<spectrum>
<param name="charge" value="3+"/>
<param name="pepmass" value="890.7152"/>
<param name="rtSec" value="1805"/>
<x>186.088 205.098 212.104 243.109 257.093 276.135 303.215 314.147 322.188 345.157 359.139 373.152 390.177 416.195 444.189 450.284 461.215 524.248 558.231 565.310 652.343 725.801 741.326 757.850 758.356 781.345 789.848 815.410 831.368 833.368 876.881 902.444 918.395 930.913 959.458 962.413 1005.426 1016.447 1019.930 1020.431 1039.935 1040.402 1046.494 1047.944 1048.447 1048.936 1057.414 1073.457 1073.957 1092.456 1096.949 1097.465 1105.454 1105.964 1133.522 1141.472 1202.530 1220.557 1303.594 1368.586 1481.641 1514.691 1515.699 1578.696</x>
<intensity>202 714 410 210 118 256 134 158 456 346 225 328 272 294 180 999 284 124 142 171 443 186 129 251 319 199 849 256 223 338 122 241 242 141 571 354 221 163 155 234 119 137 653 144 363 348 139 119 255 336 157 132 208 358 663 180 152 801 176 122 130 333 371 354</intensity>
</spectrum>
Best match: FGANANGN[+0.9840]GNSSPNM[+15.9949]SSSGSYSDFRK (95%)
Modifications: deamidation on N8 and oxidation on M15
Formula: C108H160N34O44S
Theoretical neutral mass: 2669.1048 Da
Mass error: +7.1 ppm
Cleavages seen: 21 of 25
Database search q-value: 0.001
Protein match: PH domain-containing protein DDB_G0275795 (DDB_G0275795, Q1ZXL0)
Organism: Dictyostelium discoideum
Neutral mass: 2669.124 Da
Marked peaks: 186.088 is internal-AN, 205.098 is b2, 212.104 is internal-PN, 243.109 is internal-GAN, 276.135 is b3, 303.215 is y2, 314.147 is internal-GANA, 359.139 is internal-PNM[+15.9949], 373.152 is b4-17, 390.177 is b4, 444.189 is b5-17, 450.284 is y3, 461.215 is b5, 558.231 is b6-17, 565.310 is y4, 652.343 is y5, 741.326 is y13^2, 757.850 is y14-64^2, 758.356 is y14-64^2 M+1, 781.345 is y14-17^2, 789.848 is y14^2, 815.410 is y6, 833.368 is y15^2, 876.881 is y16^2, 902.444 is y7, 959.458 is y8, 962.413 is y18^2, 1019.930 is y19^2, 1020.431 is y19^2 M+1, 1039.935 is y20-17^2, 1046.494 is y9, 1048.447 is y20^2, 1073.457 is y21-64^2, 1073.957 is y21-64^2 M+1, 1092.456 is b12, 1096.949 is y21-17^2, 1105.454 is y21^2, 1105.964 is y21^2 M+1, 1133.522 is y10, 1202.530 is y11-18, 1220.557 is y11, 1303.594 is y12-64, 1481.641 is y13, 1514.691 is y14-64, 1515.699 is y14-64 M+1, 1578.696 is y14

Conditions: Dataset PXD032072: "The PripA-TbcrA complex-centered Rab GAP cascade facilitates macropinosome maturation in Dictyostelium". Taxonomy: Dictyostelium discoideum. The protease used was trypsin. Run on Q Exactive, fragmented with HCD.